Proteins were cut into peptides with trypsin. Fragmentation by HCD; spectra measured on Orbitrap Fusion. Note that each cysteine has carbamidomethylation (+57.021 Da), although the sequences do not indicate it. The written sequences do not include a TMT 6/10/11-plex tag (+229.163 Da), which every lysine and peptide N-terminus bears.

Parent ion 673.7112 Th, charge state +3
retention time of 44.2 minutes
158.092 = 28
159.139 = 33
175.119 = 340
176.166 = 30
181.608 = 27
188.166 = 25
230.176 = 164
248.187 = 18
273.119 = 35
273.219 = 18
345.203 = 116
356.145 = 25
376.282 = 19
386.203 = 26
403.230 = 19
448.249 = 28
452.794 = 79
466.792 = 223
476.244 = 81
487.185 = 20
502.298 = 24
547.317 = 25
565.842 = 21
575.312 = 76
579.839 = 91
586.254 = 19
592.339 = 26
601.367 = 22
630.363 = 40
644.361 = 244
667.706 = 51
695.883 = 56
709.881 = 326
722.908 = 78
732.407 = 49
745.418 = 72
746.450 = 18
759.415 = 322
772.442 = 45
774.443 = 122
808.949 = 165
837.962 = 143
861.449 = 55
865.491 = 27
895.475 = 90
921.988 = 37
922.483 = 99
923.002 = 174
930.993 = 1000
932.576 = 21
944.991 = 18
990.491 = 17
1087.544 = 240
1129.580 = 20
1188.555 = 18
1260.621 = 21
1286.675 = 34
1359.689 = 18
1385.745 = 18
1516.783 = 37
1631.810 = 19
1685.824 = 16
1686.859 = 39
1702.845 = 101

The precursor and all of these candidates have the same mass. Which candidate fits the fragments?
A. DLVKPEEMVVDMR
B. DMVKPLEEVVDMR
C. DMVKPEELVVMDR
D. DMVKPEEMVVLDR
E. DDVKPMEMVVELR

D, sequence DMVKPEEMVVLDR.

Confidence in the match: 0.99
Ion assignments:
175.12  y1
709.88  b8++
759.42  b9++
644.36  b7++
1087.54  y9
466.79  b4++
923.00  b12++
808.95  b10++
837.96  y12++
345.20  b1
579.84  b6++
476.24  b2
722.91  y10++
575.31  b3
861.45  y7
667.71  p-H2O+++
732.41  y6
772.44  y11++
273.12  y2-NH3
158.09  y1-NH3
448.25  a2
865.49  b11++
386.20  y3-NH3
547.32  a3
356.15  int(PEE)
502.30  y4
601.37  y5
932.58  b4
487.19  int(PEEM)
586.25  int(PEEMV)
403.23  y3
990.49  y8